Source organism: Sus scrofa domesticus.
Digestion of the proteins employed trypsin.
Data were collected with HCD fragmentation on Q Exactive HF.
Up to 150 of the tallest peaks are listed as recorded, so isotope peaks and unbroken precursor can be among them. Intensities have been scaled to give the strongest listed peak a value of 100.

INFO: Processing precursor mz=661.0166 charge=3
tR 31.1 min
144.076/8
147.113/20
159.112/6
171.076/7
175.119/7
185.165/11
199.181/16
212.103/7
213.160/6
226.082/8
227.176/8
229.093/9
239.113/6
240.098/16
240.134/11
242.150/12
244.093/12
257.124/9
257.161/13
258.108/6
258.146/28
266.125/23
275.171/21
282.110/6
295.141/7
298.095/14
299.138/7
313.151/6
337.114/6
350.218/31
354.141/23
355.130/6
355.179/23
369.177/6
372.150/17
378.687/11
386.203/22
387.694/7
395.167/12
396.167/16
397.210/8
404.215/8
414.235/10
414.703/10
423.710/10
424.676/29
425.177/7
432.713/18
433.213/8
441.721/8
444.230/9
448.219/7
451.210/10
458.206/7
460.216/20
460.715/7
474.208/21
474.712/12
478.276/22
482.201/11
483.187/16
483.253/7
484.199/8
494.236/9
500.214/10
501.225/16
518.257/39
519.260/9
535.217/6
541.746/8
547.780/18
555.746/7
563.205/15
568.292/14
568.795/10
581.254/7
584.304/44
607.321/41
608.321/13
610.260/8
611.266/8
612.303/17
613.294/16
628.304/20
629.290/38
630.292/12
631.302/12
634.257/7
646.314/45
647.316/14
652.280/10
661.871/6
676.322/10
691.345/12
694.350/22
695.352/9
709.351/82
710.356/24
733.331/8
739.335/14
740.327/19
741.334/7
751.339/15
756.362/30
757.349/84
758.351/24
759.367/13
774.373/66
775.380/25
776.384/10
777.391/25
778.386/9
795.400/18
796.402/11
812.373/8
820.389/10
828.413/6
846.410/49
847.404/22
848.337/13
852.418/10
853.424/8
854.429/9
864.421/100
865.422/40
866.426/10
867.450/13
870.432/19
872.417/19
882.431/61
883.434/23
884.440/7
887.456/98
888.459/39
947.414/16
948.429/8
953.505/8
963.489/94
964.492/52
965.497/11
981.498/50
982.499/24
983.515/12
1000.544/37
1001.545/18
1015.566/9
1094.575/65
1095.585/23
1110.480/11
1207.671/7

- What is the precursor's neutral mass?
  Neutral mass: 1980.028 Da; formula: (m/z − 1.00728) × 3.

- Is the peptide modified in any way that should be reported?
  Modifications to report: none.

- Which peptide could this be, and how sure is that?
  IVHQESTSVLLQQNEQK
Est. probability: 99%

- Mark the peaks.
  864.421 is b(8)-H2O+, 887.456 is y(7)+, 963.489 is b(9)-H2O+, 757.349 is y(6)-NH3+, 774.373 is y(6)+, 1094.575 is b(10)+, 882.431 is b(8)+, 964.492 is b(9)-H2O+ 13C, 981.498 is b(9)+, 646.314 is y(5)+, 607.321 is b(5)+, 865.422 is b(8)-H2O+ 13C, 518.257 is y(4)+, 888.459 is y(7)+ 13C, 629.290 is y(5)-NH3+, 1000.544 is y(8)+, 350.218 is b(3)+, 756.362 is y(6)-H2O+, 258.146 is y(2)-NH3+, 777.391 is b(7)-H2O+, 775.380 is y(6)+ 13C, 982.499 is b(9)+ 13C, 758.351 is y(6)-NH3+ 13C, 266.125 is internal HQ, 354.141 is internal QNE-H2O, 1095.585 is b(10)+ 13C, 883.434 is b(8)+ 13C, 694.350 is b(6)+, 386.203 is y(3)-H2O+, 478.276 is b(4)+, 275.171 is y(2)+, 628.304 is y(5)-H2O+, 147.113 is y(1)+, 870.432 is y(7)-NH3+, 795.400 is b(7)+, 1001.545 is y(8)+ 13C, 432.713 is b(8)-H2O++, 372.150 is internal QNE, 199.181 is internal LL-CO, 240.098 is internal QE-H2O, 501.225 is y(4)-NH3+, 647.316 is y(5)+ 13C, 257.161 is y(2)-H2O+, 608.321 is b(5)+ 13C, 244.093 is internal NE, 395.167 is internal HQE, 983.515 is y(8)-NH3+, 630.292 is y(5)-NH3+ 13C, 242.150 is internal LQ, 796.402 is b(7)+ 13C, 965.497 is b(9)-H2O+ 13C2, 482.201 is internal HQES, 185.165 is a(2)+, 378.687 is y(6)-H2O++, 866.426 is b(8)-H2O+ 13C2, 776.384 is y(6)+ 13C2, 519.260 is y(4)+ 13C, 695.352 is b(6)+ 13C, 257.124 is internal QQ, 494.236 is internal VHQE, 444.230 is y(7)++, 227.176 is internal LL, 433.213 is b(8)-H2O++ 13C, 226.082 is internal NE-H2O, 441.721 is b(8)++, 404.215 is y(3)+, 953.505 is a(9)+, 1207.671 is b(11)+, 387.694 is y(6)++, 884.440 is b(8)+ 13C2, 213.160 is b(2)+, 258.108 is internal QE

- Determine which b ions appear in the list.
  b2, b3, b4, b5, b6, b7, b8, b9, b10 and b11.